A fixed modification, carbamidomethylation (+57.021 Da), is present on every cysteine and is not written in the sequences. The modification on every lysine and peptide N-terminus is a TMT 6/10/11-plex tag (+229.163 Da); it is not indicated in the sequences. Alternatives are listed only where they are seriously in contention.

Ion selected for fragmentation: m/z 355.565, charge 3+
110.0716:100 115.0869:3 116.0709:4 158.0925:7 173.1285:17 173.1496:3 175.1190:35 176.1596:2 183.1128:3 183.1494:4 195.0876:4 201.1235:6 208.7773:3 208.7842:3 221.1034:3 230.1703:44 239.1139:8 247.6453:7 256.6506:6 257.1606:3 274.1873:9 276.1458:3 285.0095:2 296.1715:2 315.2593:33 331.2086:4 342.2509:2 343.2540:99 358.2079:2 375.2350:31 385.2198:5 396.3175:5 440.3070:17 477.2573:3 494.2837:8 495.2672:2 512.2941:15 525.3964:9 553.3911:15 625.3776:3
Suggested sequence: IPLHTVR
Estimated confidence: firm, 99%
Calculated mass: 1063.6705 Da | Intensity explained: 90% | Bond coverage: 6 of 6 | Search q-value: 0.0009 | Observed mass: 1063.673 Da
Fragment assignments:
mz,ion
110.0716,imm H
158.0925,y1-NH3
173.1285,internal-TV-CO
175.1190,y1
183.1128,internal-TV-H2O
201.1235,internal-TV
221.1034,internal-HT-H2O
230.1703,tag ion
239.1139,internal-HT
247.6453,y4-H2O++
256.6506,y4++
257.1606,y2-NH3
274.1873,y2
315.2593,a1
343.2540,b1
358.2079,y3-NH3
375.2350,y3
440.3070,b2
494.2837,y4-H2O
495.2672,y4-NH3
512.2941,y4
525.3964,a3
553.3911,b3
625.3776,y5

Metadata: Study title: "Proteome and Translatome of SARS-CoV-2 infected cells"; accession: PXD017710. The sample was sourced from Homo sapiens. Experimental condition: run type: fraction series; material: cells; fraction: 7. The digestion used trypsin. Setup: Q Exactive HF, HCD.